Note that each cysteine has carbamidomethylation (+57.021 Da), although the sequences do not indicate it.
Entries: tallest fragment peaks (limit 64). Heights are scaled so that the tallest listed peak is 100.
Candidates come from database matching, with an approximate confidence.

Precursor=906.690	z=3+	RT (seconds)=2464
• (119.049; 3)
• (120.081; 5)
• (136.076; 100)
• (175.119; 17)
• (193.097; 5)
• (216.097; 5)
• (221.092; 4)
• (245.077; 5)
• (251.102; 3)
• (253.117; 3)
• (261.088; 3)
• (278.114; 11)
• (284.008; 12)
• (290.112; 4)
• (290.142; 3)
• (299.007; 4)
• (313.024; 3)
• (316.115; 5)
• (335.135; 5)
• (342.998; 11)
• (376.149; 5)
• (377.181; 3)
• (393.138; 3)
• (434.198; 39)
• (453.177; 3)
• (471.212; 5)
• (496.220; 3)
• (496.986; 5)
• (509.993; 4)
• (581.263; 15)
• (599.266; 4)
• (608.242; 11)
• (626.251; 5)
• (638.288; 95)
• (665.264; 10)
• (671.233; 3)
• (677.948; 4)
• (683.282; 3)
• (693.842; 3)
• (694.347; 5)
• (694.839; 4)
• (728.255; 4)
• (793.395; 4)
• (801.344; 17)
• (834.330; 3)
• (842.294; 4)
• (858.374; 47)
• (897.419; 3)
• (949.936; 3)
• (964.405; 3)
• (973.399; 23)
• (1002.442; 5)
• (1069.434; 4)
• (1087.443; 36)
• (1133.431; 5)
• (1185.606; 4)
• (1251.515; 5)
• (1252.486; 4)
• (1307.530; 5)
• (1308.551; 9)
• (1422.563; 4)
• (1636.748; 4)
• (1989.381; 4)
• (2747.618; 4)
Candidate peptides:
  GAYGGGYGGYDDYNGYNDGYGFGSDR with an M+1 precursor, low
  GAYGGGYGGYDDYN[Deamidated]GYNDGYGFGSDR, very low
Observed mass: 2717.048 Da (M+1 peak)
Identified fragments under the best match: 175.12 y(1) +R | 290.14 y(2) +D | 377.18 y(3) +S | 434.20 y(4) +G | 581.26 y(5) +F | 638.29 y(6) +G | 801.34 y(7) +Y | 858.37 y(8) +G | 973.40 y(9) +D | 1087.44 y(10) +N | 1307.53 y(12) +GY | 626.25 b(7) | 683.28 b(8) +G | 1133.43 b(12) | 1069.43 y(10)-H2O | 608.24 b(7)-H2O | 665.26 b(8)-H2O | 193.10 int YG-CO | 221.09 int YG | 278.11 int YN | 335.14 int YNG | 393.14 int DYN | 120.08 immonium F | 136.08 immonium Y

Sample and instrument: Taxon: Homo sapiens. Cleavage enzyme: trypsin. Fragmentation was carried out by HCD.